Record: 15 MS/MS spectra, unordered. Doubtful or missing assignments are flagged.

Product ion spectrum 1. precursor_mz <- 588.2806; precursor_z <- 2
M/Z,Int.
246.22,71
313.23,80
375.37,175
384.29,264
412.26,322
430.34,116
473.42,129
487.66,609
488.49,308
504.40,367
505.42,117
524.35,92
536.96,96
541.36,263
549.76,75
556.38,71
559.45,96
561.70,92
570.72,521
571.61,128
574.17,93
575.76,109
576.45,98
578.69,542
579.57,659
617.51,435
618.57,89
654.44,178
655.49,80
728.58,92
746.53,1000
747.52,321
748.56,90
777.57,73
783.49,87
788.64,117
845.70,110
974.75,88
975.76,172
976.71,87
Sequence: ESNVELEEAR
Confidence: 0.99
PTMs: none | Molecular formula: C47H78N14O21 | Precursor error: +0.0 ppm | Explained intensity: 54%
Annotated peaks: [(246.22, "y2"), (375.37, "y3"), (504.40, "y4"), (617.51, "y5"), (746.53, "y6"), (845.70, "y7"), (430.34, "b4"), (559.45, "b5"), (728.58, "y6-H2O"), (313.23, "b3-H2O"), (412.26, "b4-H2O"), (541.36, "b5-H2O"), (654.44, "b6-H2O"), (783.49, "b7-H2O"), (579.57, "precursor-H2O^2"), (505.42, "y4 13C"), (618.57, "y5 13C"), (747.52, "y6 13C")]

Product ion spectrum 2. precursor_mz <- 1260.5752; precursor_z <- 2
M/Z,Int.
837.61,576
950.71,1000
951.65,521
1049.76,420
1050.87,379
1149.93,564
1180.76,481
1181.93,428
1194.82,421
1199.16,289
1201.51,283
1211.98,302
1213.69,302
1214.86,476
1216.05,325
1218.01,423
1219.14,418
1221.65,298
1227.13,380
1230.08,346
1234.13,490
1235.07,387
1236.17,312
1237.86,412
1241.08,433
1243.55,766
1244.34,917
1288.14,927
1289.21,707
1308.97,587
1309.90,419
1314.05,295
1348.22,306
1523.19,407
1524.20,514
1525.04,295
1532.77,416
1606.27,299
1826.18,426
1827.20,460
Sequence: QQAFGYSSEDVQMVIESMASQGK
Confidence: 0.90
PTMs: none | Molecular formula: C106H166N28O39S2 | Precursor error: +2.0 ppm | Explained intensity: 29%
Annotated peaks: [(837.61, "y8"), (950.71, "y9"), (1049.76, "y10"), (1180.76, "y11"), (1308.97, "y12"), (1826.18, "y17"), (951.65, "y9 13C"), (1181.93, "y11 13C"), (1309.90, "y12 13C"), (1827.20, "y17 13C")]

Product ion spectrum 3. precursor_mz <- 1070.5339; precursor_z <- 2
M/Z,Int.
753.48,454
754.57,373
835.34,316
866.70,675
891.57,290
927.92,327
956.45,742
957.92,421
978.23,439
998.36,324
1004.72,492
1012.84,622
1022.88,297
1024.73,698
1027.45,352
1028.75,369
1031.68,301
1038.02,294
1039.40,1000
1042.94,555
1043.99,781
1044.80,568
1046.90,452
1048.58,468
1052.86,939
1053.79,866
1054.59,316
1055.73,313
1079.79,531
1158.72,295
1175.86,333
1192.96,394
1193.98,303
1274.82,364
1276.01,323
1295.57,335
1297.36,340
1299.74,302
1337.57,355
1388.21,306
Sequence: VQDAEYEILNVLEFNSTR
Confidence: 0.90
PTMs: none | Molecular formula: C94H146N24O33 | Precursor error: +2.3 ppm | Explained intensity: 20%
Annotated peaks: [(753.48, "y6"), (866.70, "y7"), (1079.79, "y9"), (1192.96, "y10"), (1175.86, "b10"), (1274.82, "b11"), (1158.72, "b10-NH3"), (1193.98, "y10 13C"), (1276.01, "b11 13C")]

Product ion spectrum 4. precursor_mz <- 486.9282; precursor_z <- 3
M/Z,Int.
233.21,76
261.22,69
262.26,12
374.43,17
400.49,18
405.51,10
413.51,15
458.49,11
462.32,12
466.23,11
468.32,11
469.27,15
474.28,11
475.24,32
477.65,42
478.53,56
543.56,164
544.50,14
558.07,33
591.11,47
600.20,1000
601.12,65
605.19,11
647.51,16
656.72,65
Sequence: FLLGLHSTQESAR
Confidence: 0.90
PTMs: none | Molecular formula: C64H103N19O20 | Precursor error: +0.1 ppm | Explained intensity: 77%
Annotated peaks: [(543.56, "y10^2"), (600.20, "y11^2"), (656.72, "y12^2"), (261.22, "b2"), (591.11, "y11-H2O^2"), (233.21, "a2")]

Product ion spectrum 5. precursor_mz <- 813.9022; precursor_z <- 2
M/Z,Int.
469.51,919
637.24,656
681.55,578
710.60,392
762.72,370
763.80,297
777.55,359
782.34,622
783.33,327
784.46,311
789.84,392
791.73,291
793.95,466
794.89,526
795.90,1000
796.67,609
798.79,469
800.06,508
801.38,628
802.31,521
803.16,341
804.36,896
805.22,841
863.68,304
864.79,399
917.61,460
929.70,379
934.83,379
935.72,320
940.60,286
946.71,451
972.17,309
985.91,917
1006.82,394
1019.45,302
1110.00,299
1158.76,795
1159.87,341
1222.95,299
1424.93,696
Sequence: GM(ox)SLWNGALPDPPQK
Confidence: 0.90
PTMs: oxidation on M2 | Molecular formula: C72H111N19O22S | Precursor error: +1.6 ppm | Explained intensity: 22%
Annotated peaks: [(469.51, "y4"), (681.55, "y6"), (794.89, "y7"), (1222.95, "y11"), (762.72, "b7"), (946.71, "b9"), (1158.76, "b11"), (1159.87, "b11 13C")]

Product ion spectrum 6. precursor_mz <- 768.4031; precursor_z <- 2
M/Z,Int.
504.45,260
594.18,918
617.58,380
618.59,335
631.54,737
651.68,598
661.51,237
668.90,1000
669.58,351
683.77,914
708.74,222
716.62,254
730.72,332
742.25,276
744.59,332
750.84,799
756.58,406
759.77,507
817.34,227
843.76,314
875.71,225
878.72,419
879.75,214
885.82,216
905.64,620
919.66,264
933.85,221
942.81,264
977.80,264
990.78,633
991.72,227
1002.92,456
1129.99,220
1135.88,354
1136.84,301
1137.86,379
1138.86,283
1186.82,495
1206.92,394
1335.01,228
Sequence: NSGADTFLILEEVK
Confidence: 0.99
PTMs: none | Molecular formula: C68H110N16O24 | Precursor error: +2.4 ppm | Explained intensity: 22%
Annotated peaks: [(504.45, "y4"), (617.58, "y5"), (730.72, "y6"), (843.76, "y7"), (990.78, "y8"), (1206.92, "y10"), (1335.01, "y12"), (919.66, "b9"), (759.77, "precursor-H2O^2"), (991.72, "y8 13C")]

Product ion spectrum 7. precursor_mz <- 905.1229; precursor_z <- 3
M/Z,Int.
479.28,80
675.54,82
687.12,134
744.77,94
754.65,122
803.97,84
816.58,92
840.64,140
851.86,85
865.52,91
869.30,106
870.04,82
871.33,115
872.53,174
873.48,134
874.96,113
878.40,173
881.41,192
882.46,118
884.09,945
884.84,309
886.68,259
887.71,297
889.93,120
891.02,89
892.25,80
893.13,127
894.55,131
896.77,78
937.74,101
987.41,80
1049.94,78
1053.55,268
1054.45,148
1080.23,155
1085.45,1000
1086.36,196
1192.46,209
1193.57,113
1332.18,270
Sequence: TGEEKPVVISADDGM(ox)RPNANVADLAK
Confidence: 0.90
PTMs: oxidation on M15 | Molecular formula: C113H189N33O42S | Precursor error: +3.0 ppm | Explained intensity: 29%
Annotated peaks: [(687.12, "y13^2"), (744.77, "y14^2"), (881.41, "y17^2"), (937.74, "y18^2"), (987.41, "y19^2"), (1085.45, "y21^2"), (840.64, "b8"), (851.86, "b16^2"), (1049.94, "b20^2"), (1192.46, "b23^2")]

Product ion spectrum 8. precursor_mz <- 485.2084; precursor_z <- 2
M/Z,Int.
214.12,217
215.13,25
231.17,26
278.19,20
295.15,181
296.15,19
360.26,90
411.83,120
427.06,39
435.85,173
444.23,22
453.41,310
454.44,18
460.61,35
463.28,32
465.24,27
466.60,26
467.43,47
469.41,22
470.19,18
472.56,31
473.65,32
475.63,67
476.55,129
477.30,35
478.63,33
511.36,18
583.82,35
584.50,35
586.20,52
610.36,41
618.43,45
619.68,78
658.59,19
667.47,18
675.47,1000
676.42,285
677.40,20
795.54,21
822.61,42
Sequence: FM(ox)GEEGQR
Confidence: 0.99
PTMs: oxidation on M2 | Molecular formula: C39H60N12O15S | Precursor error: +0.1 ppm | Explained intensity: 57%
Annotated peaks: [(360.26, "y3"), (618.43, "y5"), (675.47, "y6"), (822.61, "y7"), (411.83, "y7^2"), (295.15, "b2"), (610.36, "b5"), (795.54, "b7"), (463.28, "b4-H2O"), (476.55, "precursor-H2O^2"), (676.42, "y6 13C")]

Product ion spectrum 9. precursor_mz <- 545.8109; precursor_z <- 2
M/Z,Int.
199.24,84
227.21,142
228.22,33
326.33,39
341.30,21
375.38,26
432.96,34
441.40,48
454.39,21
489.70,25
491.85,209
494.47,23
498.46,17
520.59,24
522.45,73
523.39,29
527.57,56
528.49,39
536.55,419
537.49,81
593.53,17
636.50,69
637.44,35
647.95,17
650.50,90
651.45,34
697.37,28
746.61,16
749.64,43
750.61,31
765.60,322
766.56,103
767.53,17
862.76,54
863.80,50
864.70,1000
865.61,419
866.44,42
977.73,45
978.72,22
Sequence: ILVDGFDIAK
Confidence: 0.99
PTMs: none | Molecular formula: C51H83N11O15 | Precursor error: +0.2 ppm | Explained intensity: 72%
Annotated peaks: [(650.50, "y6"), (765.60, "y7"), (864.70, "y8"), (432.96, "y8^2"), (977.73, "y9"), (227.21, "b2"), (326.33, "b3"), (441.40, "b4"), (498.46, "b5"), (199.24, "a2"), (536.55, "precursor-H2O^2"), (651.45, "y6 13C"), (766.56, "y7 13C"), (865.61, "y8 13C"), (978.72, "y9 13C")]

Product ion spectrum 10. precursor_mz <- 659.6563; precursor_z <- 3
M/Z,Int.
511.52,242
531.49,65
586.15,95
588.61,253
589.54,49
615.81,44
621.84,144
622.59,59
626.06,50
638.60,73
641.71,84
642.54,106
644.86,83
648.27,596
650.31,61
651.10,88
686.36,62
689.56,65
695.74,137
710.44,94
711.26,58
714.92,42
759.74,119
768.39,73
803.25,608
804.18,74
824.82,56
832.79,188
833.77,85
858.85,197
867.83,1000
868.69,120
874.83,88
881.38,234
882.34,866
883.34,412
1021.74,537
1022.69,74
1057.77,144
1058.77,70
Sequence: DQESM(ox)QPLFNFLQVHK
Confidence: 0.90
PTMs: oxidation on M5 | Molecular formula: C88H133N23O27S | Precursor error: +0.4 ppm | Explained intensity: 28%
Annotated peaks: [(511.52, "y4"), (621.84, "y10^2"), (759.74, "y12^2"), (803.25, "y13^2"), (867.83, "y14^2")]

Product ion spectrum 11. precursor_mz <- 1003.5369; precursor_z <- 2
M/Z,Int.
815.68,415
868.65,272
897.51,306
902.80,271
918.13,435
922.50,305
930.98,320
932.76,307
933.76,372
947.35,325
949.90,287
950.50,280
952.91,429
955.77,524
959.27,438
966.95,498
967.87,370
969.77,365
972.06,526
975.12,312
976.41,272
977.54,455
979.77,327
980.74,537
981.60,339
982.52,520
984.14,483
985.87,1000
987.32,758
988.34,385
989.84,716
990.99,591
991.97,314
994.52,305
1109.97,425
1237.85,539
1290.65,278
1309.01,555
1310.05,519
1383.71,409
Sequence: LVGEADIAQLQYM(ox)QAVIK
Confidence: 0.90
PTMs: oxidation on M13 | Molecular formula: C89H148N22O28S | Precursor error: +1.9 ppm | Explained intensity: 17%
Annotated peaks: [(868.65, "y7"), (1109.97, "y9"), (1237.85, "y10"), (1309.01, "y11"), (947.35, "y17^2"), (994.52, "precursor-H2O^2"), (1310.05, "y11 13C")]

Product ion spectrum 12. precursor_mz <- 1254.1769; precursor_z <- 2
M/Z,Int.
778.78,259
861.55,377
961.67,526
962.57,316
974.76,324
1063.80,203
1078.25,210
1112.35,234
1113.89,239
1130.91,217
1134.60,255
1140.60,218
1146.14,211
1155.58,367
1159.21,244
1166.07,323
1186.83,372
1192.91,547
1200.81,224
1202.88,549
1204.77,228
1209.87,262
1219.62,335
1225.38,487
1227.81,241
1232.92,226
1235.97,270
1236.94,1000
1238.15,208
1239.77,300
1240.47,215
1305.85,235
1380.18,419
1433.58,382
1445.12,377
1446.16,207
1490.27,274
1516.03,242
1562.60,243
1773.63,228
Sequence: (pyro)-QDLPELVTLAEIGAINLSSGVTQR
Confidence: 0.90
PTMs: cyclisation to pyroglutamate on the N-terminus | Molecular formula: C109H183N29O38 | Precursor error: +4.5 ppm | Explained intensity: 33%
Annotated peaks: [(961.67, "y9"), (1202.88, "y12"), (1445.12, "y14"), (1516.03, "y15"), (778.78, "b7"), (1063.80, "b10"), (1192.91, "b11"), (1305.85, "b12"), (861.55, "b8-H2O"), (974.76, "b9-H2O"), (962.57, "y9 13C"), (1446.16, "y14 13C")]

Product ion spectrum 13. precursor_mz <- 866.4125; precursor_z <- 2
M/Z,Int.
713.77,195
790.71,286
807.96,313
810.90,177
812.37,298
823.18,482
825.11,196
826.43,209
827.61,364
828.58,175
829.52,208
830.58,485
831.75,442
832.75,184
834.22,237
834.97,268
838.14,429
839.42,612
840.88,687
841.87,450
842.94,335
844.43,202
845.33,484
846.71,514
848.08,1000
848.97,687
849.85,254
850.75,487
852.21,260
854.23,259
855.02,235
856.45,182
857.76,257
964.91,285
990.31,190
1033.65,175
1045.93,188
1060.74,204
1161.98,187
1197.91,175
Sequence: ALEEQQQLEQSGESR
Confidence: 0.90
PTMs: none | Molecular formula: C69H114N22O30 | Precursor error: +1.9 ppm | Explained intensity: 1%
Annotated peaks: [(1033.65, "y9")]

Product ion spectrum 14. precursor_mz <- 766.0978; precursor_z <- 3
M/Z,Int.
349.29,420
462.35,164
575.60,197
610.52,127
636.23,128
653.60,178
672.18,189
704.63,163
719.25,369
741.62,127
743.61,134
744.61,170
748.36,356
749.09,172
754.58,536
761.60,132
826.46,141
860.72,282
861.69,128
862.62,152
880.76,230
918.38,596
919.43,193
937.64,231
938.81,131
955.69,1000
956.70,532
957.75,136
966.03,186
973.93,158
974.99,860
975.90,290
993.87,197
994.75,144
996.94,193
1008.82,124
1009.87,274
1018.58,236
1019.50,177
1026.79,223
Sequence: ENGLDVITIAPSLIVGELLSSR
Confidence: 0.90
PTMs: none | Molecular formula: C101H174N26O34 | Precursor error: +1.3 ppm | Explained intensity: 61%
Annotated peaks: [(349.29, "y3"), (462.35, "y4"), (575.60, "y5"), (704.63, "y6"), (761.60, "y7"), (860.72, "y8"), (636.23, "y12^2"), (741.62, "b7"), (955.69, "b9"), (1026.79, "b10"), (719.25, "b14^2"), (918.38, "b18^2"), (974.99, "b19^2"), (743.61, "y7-H2O"), (744.61, "y7-NH3"), (610.52, "b6-H2O"), (937.64, "b9-H2O"), (1008.82, "b10-H2O"), (653.60, "b13-H2O^2"), (938.81, "b9-H2O 13C"), (956.70, "b9 13C")]

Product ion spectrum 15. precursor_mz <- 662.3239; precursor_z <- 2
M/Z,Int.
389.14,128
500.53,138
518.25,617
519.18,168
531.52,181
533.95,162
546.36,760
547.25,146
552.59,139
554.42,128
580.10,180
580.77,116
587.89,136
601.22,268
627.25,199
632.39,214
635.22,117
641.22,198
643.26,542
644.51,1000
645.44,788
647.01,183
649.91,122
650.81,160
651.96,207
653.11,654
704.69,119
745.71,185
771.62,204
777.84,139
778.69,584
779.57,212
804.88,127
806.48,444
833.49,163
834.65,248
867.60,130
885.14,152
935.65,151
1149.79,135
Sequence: (pyro)-QFTWLFEDVR
Confidence: 0.75
Annotated peaks: [(389.14, "y3"), (518.25, "y4"), (778.69, "y6"), (546.36, "b4"), (806.48, "b6"), (935.65, "b7"), (1149.79, "b9"), (653.11, "precursor-H2O^2"), (519.18, "y4 13C"), (547.25, "b4 13C"), (779.57, "y6 13C")]

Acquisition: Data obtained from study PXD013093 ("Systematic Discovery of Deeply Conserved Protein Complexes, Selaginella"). The sample was prepared from Selaginella moellendorffii. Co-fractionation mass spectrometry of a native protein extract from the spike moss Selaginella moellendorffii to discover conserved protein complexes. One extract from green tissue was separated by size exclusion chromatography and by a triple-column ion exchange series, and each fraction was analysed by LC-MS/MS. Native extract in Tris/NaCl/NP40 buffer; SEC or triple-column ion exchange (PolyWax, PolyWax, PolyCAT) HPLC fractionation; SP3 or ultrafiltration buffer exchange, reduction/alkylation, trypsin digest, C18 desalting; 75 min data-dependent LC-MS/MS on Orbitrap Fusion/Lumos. Proteins were proteolysed with trypsin. The instrument was Orbitrap Fusion Lumos. The fragment scans are low resolution (about ±0.5 m/z).